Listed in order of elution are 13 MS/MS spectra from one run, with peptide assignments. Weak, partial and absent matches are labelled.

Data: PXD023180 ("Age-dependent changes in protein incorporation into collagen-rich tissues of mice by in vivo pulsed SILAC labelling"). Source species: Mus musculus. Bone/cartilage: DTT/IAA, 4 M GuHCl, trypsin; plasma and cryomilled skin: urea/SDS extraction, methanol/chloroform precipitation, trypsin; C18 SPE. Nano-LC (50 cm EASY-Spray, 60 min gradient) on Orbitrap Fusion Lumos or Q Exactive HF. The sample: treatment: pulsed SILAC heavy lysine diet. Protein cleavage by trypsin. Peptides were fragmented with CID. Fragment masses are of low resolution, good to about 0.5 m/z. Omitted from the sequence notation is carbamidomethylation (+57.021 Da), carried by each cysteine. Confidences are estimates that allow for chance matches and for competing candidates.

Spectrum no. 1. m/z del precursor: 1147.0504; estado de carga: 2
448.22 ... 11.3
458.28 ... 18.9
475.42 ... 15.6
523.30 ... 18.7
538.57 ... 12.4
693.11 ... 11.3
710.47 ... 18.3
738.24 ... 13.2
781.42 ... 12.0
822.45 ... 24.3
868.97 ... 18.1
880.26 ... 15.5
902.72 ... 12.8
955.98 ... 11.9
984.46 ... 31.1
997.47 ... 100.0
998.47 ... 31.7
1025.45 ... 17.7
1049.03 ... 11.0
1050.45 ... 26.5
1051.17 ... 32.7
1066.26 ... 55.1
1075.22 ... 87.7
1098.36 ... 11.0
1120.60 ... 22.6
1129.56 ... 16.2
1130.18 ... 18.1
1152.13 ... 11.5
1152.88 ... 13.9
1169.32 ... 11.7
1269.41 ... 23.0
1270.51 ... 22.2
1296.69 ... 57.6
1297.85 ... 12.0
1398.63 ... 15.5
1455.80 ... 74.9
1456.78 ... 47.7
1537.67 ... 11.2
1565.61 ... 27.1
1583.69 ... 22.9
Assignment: GSP[Oxidation]GPQGIKGESGKP[Oxidation]GASGHNGER - speculative, 30%
Precursor neutral mass: 2292.086 Da
Matched peaks:
475.42: y(4)
997.47: y(10)
1269.41: y(13)
1398.63: y(14)
1455.80: y(15)
1583.69: y(16)
1075.22: y(22) 2+
710.47: b(8)
1296.69: b(14)
1537.67: b(17)
458.28: y(4)-NH3
738.24: y(7)-H2O
1066.26: y(22)-H2O 2+
523.30: b(6)-NH3
998.47: y(10) 13C
1270.51: y(13) 13C
1297.85: b(14) 13C
1456.78: y(15) 13C

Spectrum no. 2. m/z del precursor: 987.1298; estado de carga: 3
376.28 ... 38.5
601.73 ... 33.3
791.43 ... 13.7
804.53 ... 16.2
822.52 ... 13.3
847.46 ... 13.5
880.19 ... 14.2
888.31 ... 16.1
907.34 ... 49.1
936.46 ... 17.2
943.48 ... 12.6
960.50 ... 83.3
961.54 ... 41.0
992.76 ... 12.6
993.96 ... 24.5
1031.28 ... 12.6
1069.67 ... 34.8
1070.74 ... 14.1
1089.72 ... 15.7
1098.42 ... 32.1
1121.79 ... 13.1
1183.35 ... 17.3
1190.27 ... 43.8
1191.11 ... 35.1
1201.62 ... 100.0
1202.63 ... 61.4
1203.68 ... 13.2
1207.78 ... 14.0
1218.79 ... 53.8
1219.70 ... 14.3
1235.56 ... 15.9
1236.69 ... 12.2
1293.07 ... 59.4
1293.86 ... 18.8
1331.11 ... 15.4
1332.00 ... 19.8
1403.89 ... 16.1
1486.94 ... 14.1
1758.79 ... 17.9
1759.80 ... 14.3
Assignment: GPSGPQGPSGPP[Oxidation]GPKGNSGEP[Oxidation]GAP[Oxidation]GNKGDTGAK - speculative, 35%
Precursor neutral mass: 2958.368 Da
Matched peaks:
376.28: y(4)
847.46: y(9)
960.50: y(10)
1201.62: y(13)
1069.67: y(23) 2+
1098.42: y(24) 2+
1190.27: y(26) 2+
1218.79: y(27) 2+
1331.11: y(29) 2+
822.52: b(10)
1758.79: b(20)
880.19: b(20) 2+
1235.56: b(28) 2+
1293.07: b(29) 2+
943.48: y(10)-NH3
961.54: y(10) 13C
1202.63: y(13) 13C
1759.80: b(20) 13C

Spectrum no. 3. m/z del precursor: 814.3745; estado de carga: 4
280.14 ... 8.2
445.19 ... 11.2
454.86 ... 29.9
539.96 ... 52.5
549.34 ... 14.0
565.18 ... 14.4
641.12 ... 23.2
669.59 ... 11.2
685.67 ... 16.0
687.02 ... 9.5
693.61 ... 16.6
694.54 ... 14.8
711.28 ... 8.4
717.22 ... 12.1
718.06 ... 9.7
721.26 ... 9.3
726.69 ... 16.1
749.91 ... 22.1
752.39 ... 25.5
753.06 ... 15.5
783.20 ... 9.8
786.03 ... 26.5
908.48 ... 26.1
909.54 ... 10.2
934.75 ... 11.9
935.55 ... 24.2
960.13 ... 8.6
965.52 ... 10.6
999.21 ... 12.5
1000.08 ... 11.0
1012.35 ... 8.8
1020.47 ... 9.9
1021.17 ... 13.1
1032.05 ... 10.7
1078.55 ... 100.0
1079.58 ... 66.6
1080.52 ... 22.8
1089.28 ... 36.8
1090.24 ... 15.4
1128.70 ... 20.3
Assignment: DGSP[Oxidation]GGKGDRGENGSP[Oxidation]GAP[Oxidation]GAP[Oxidation]GHP[Oxidation]GPP[Oxidation]GPVGPSGK - speculative, 35%
Precursor neutral mass: 3253.469 Da
Matched peaks:
445.19: y(5)
641.12: y(7)
908.48: y(10)
454.86: y(10) 2+
965.52: y(11)
1078.55: y(12)
539.96: y(12) 2+
693.61: y(15) 2+
934.75: y(21) 2+
565.18: b(12) 2+
935.55: b(21) 2+
1020.47: b(23) 2+
1089.28: b(24) 2+
783.20: b(26) 3+
909.54: y(10) 13C
1079.58: y(12) 13C

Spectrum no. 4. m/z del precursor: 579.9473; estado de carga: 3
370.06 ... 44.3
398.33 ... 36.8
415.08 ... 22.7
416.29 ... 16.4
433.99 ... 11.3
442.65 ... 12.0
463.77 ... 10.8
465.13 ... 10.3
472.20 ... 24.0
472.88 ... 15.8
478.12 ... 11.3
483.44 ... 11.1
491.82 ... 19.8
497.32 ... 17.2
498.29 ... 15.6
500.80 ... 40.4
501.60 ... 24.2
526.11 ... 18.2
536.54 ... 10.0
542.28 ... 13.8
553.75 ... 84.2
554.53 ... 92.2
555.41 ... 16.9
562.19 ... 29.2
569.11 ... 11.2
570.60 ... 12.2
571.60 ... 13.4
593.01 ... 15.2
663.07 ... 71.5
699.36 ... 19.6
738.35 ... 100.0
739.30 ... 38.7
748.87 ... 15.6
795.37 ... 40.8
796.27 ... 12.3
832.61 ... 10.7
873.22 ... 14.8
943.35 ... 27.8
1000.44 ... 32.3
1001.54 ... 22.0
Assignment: ASGDRGEAGAAGPSGPAGPR - good, 90%
Modifications: none | Backbone bonds with an ion: 5 of 19 | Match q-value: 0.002 | Precursor neutral mass: 1736.820 Da | Cleavage: one end was not made by the enzyme
Matched peaks:
497.32: y(5)
738.35: y(8)
795.37: y(9)
398.33: y(9) 2+
433.99: y(10) 2+
943.35: b(11)
472.20: b(11) 2+
1000.44: b(12)
500.80: b(12) 2+
593.01: b(14) 2+
491.82: b(12)-H2O 2+
739.30: y(8) 13C
796.27: y(9) 13C
1001.54: b(12) 13C

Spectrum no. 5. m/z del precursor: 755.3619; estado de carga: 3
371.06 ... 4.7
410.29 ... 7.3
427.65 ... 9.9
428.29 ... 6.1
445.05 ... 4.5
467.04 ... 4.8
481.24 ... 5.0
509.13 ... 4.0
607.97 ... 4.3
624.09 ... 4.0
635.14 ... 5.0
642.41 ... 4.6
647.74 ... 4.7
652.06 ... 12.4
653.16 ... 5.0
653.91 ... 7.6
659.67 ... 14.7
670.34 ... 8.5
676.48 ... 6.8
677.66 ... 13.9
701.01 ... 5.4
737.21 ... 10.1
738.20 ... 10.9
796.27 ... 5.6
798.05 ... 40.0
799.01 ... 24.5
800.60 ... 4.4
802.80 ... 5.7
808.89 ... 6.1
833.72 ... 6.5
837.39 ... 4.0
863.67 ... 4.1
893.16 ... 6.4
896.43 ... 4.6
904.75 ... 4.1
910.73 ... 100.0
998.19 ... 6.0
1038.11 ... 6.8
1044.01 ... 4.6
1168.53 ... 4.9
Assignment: GENGSPGAP[Oxidation]GAPGHP[Oxidation]GPPGPVGPSGK - speculative, 10%; else GENGSPGAP[Oxidation]GAPGHPGPP[Oxidation]GPVGPSGK - speculative, 10%; else GENGSPGAP[Oxidation]GAP[Oxidation]GHPGPPGPVGPSGK - speculative, 10%
These differ only in where the modification sits.
Precursor neutral mass: 2263.064 Da
Matched peaks for the leading candidate:
798.05: y(18) 2+
833.72: y(19) 2+
670.34: b(8)
677.66: y(15) 2+ or b(16)-H2O 2+
910.73: y(21) 2+ or b(21) 2+

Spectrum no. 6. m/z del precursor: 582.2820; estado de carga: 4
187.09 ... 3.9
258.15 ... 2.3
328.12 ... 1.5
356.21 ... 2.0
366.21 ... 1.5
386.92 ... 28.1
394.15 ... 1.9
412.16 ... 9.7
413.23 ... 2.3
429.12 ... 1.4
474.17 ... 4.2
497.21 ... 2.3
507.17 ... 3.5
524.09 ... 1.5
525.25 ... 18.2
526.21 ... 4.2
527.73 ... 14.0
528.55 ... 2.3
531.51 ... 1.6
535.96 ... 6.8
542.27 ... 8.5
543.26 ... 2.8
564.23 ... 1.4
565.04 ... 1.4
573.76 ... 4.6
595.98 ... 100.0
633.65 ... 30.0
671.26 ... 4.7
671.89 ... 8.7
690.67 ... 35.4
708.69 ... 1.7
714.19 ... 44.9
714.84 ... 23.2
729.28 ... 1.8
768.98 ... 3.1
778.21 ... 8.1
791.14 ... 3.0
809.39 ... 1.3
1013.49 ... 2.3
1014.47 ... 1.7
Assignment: GEAGNIGFP[Oxidation]GPKGPSGDP[Oxidation]GKP[Oxidation]GER - speculative, 35%
Precursor neutral mass: 2325.099 Da
Matched peaks:
474.17: y(4)
386.92: y(7) 2+
791.14: y(16) 2+
527.73: y(16) 3+
595.98: y(18) 3+
633.65: y(19) 3+
690.67: y(21) 3+
714.19: y(22) 3+
187.09: b(2)
258.15: b(3)
542.27: b(6)
778.21: b(17) 2+
412.16: b(5)-NH3
525.25: b(6)-NH3
768.98: b(17)-H2O 2+
413.23: b(5)-NH3 13C
526.21: b(6)-NH3 13C
543.26: b(6) 13C

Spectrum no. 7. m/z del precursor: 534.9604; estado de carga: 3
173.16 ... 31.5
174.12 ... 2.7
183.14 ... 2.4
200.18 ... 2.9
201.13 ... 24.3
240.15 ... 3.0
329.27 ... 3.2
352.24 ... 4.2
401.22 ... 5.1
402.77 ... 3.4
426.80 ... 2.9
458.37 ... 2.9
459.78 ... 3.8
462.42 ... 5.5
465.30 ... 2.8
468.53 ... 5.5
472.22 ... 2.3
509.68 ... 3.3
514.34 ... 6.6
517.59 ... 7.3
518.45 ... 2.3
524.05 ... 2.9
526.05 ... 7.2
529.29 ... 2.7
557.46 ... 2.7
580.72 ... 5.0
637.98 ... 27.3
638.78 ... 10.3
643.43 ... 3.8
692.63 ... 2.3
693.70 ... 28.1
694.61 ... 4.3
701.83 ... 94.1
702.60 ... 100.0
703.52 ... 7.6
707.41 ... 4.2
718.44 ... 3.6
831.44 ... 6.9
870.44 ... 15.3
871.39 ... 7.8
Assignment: SLQDLQ[Deamidated]LTNNKISK - fair, 70%; else SLQDLQLTNN[Deamidated]KISK - speculative, 10%; else SLQDLQLTN[Deamidated]NKISK - speculative, 5%
These differ only in where the modification sits.
Precursor neutral mass: 1601.859 Da
Matched peaks for the leading candidate:
402.77: y(7) 2+
524.05: y(9) 2+
637.98: y(11) 2+
701.83: y(12) 2+
201.13: b(2)
557.46: b(5)
693.70: y(12)-NH3 2+
183.14: b(2)-H2O
173.16: a(2)

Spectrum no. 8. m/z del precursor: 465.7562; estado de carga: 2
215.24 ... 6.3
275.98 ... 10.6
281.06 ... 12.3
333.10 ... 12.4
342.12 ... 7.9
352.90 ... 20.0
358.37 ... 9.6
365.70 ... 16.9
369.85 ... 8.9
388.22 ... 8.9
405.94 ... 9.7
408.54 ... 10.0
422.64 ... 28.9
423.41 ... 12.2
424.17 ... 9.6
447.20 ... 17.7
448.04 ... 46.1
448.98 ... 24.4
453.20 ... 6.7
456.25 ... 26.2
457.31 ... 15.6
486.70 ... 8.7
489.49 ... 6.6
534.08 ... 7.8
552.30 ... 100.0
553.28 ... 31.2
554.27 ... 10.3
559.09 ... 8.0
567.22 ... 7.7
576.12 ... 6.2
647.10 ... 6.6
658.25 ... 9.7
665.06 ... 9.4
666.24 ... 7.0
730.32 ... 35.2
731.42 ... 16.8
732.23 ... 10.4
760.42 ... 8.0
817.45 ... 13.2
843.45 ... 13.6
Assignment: LGIYEAMK[Label:13C(6)] - fair, 80%
Precursor neutral mass: 929.498 Da
Matched peaks:
817.45: y(7)
447.20: b(4)
576.12: b(5)

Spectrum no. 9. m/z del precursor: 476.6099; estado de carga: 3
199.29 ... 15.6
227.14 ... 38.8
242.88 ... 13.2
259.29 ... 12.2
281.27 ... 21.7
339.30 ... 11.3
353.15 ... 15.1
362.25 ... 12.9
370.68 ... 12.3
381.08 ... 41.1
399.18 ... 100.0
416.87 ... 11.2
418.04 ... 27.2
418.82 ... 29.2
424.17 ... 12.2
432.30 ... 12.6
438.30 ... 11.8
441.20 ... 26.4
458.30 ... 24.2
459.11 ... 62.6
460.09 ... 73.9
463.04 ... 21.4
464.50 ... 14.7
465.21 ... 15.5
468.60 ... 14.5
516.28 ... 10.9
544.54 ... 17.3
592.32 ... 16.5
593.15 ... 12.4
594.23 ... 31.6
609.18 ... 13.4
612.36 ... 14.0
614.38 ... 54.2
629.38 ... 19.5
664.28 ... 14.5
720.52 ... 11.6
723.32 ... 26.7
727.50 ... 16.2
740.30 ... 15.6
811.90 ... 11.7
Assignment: NK[Label:13C(6)]LTELEEALQK[Label:13C(6)] - firm, 99%
Modifications: a heavy SILAC label on K2 and a heavy SILAC label on K12 | Backbone bonds with an ion: 6 of 11 | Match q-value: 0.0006 | Precursor neutral mass: 1426.808 Da
Matched peaks:
281.27: y(2)
465.21: y(4)
594.23: y(5)
723.32: y(6)
418.82: y(7) 2+
463.04: b(4)
592.32: b(5)
629.38: b(11)-H2O 2+
353.15: b(6) 2+ or y(6)-H2O 2+
362.25: b(3) or y(6) 2+

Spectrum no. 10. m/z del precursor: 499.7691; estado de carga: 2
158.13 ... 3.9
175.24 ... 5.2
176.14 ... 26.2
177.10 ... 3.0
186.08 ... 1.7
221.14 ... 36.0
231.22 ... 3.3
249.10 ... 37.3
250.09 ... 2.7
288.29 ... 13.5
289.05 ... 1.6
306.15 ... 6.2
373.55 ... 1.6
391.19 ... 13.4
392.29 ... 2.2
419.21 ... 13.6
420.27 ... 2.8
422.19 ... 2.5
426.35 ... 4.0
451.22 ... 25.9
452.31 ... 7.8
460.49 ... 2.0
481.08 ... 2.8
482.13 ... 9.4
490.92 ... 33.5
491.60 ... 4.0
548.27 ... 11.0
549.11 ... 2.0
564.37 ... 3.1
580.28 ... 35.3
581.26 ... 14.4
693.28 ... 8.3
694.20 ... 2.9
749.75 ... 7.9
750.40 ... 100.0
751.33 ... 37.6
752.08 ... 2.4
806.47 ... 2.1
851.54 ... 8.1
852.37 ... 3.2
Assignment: FTGLQ[Deamidated]YLR - firm, 99%
Modifications: deamidation on Q5 | Backbone bonds with an ion: 7 of 7 | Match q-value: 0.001 | Precursor neutral mass: 997.524 Da
Matched peaks:
175.24: y(1)
288.29: y(2)
451.22: y(3)
580.28: y(4)
750.40: y(6)
851.54: y(7)
426.35: y(7) 2+
249.10: b(2)
306.15: b(3)
419.21: b(4)
548.27: b(5)
158.13: y(1)-NH3
231.22: b(2)-H2O
806.47: b(7)-H2O
221.14: a(2)
391.19: a(4)
693.28: y(5) or b(6)-H2O
490.92: parent-H2O 2+
420.27: b(4) 13C
452.31: y(3) 13C
549.11: b(5) 13C
581.26: y(4) 13C
751.33: y(6) 13C
852.37: y(7) 13C

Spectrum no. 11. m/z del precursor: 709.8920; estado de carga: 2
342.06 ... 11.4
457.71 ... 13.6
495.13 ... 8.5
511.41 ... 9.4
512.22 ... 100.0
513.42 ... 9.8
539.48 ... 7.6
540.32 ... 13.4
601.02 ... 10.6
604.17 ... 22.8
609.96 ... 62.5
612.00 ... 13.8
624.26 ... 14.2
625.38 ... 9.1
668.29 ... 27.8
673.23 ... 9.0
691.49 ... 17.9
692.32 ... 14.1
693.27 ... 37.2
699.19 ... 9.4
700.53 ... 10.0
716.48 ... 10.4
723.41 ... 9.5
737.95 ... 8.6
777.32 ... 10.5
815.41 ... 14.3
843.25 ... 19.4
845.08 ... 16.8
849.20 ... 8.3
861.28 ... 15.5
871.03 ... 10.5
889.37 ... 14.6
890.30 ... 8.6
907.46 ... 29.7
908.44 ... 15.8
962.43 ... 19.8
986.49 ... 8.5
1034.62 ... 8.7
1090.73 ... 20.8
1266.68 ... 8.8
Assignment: TVQGAFFGVPVYK[Label:13C(6)] - firm, 99%
Modifications: a heavy SILAC label on K13 | Backbone bonds with an ion: 7 of 12 | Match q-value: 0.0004 | Precursor neutral mass: 1417.769 Da
Matched peaks:
512.22: y(4)
668.29: y(6)
815.41: y(7)
962.43: y(8)
1090.73: y(10)
609.96: y(11) 2+
604.17: b(6)
907.46: b(9)
1266.68: b(12)
495.13: y(4)-NH3
889.37: b(9)-H2O
986.49: b(10)-H2O
513.42: y(4) 13C
890.30: b(9)-H2O 13C
908.44: b(9) 13C

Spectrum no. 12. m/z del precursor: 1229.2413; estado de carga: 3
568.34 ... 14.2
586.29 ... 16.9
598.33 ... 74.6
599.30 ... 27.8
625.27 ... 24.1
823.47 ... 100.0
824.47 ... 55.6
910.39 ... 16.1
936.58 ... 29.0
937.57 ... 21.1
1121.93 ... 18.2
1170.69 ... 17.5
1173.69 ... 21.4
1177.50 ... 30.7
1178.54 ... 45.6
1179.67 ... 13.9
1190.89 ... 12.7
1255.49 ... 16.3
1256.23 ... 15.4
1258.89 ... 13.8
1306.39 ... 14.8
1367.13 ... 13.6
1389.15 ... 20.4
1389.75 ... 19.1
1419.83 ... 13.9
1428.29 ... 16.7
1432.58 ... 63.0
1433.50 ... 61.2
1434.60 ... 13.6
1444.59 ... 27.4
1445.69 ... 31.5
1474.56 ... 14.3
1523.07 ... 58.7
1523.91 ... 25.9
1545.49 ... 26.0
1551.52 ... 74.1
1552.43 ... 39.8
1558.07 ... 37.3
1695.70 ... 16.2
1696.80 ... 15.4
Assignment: TGDSGPAGPP[Oxidation]GPP[Oxidation]GPP[Oxidation]GPPGPPSGGYDFSFLPQPPQEK - speculative, 30%
Precursor neutral mass: 3684.702 Da
Matched peaks:
598.33: y(5)
823.47: y(7)
936.58: y(8)
1170.69: y(10)
1121.93: y(21) 2+
1255.49: y(24) 2+
1389.15: y(27) 2+
586.29: b(7)
910.39: b(11)
1177.50: b(14)
1444.59: b(17)
1695.70: b(20)
1258.89: b(28) 2+
568.34: b(7)-H2O
625.27: b(8)-H2O
1432.58: b(31) 2+ or y(12)
599.30: y(5) 13C
824.47: y(7) 13C
937.57: y(8) 13C
1696.80: b(20) 13C

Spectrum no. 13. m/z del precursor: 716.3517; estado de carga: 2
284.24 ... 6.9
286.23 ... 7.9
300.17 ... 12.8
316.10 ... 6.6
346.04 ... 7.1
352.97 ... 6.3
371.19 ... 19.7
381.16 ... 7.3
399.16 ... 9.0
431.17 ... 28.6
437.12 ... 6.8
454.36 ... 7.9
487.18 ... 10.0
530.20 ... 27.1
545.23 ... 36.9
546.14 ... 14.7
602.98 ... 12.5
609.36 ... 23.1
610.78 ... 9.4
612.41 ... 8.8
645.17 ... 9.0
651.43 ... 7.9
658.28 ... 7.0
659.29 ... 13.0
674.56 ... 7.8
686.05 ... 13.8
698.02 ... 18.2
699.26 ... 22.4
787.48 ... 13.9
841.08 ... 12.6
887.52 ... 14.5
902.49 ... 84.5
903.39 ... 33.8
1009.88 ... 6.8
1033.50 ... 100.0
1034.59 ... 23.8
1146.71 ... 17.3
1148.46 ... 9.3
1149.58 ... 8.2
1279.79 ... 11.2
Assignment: VDALMDEINFMK[Label:13C(6)] - firm, 99%
Modifications: a heavy SILAC label on K12 | Backbone bonds with an ion: 10 of 11 | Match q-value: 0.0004 | Precursor neutral mass: 1430.689 Da
Matched peaks:
284.24: y(2)
431.17: y(3)
545.23: y(4)
658.28: y(5)
787.48: y(6)
902.49: y(7)
1033.50: y(8)
1146.71: y(9)
609.36: y(10) 2+
286.23: b(3)
399.16: b(4)
530.20: b(5)
645.17: b(6)
887.52: b(8)
1148.46: b(10)
1279.79: b(11)
381.16: b(4)-H2O
371.19: a(4)
546.14: y(4) 13C
903.39: y(7) 13C
1034.59: y(8) 13C
1149.58: b(10) 13C